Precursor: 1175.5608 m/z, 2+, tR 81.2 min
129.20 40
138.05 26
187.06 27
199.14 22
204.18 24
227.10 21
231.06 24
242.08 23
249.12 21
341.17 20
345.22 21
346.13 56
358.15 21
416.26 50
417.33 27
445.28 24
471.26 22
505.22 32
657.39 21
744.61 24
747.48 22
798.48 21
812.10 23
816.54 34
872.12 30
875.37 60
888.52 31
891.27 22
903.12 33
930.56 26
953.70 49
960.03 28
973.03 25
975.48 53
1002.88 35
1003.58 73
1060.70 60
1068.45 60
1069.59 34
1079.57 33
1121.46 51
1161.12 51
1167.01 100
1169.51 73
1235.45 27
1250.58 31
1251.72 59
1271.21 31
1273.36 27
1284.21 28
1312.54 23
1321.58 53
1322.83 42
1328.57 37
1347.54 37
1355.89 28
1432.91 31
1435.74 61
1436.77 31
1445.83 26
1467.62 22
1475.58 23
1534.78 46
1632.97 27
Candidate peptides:
  VMDVTGDEEEEIKQEINMLK (confidence 0.90)
Calculated monoisotopic mass: 2349.1080 Da
Mass error: -0.4 ppm
Explained intensity: 27%
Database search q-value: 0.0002
Protein: Traf2 and NCK-interacting protein kinase (Tnik, P83510)
Species: Mus musculus
Neutral mass: 2349.107 Da
Identified fragments: [(129.20, "y1-18"), (231.06, "b2"), (242.08, "y2-18"), (346.13, "b3"), (445.28, "b4"), (505.22, "y4"), (747.48, "y6"), (875.37, "y7"), (903.12, "y15^2"), (953.70, "y16^2"), (1002.88, "y17^2"), (1003.58, "y8"), (1060.70, "y18^2"), (1347.54, "b12"), (1475.58, "b13"), (1632.97, "y13")]

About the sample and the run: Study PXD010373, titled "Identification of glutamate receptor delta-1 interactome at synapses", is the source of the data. The biological source of the sample is Mus musculus. Sample conditions: strain: Swiss; material: brain synaptic membrane fraction; time: postnatal day 15; extract: immunoprecipitation, on-bead tryptic digest. Enzyme used for proteolysis: trypsin. Acquired on Orbitrap Fusion Lumos with HCD. Fragment masses are of low resolution, good to about 0.5 m/z.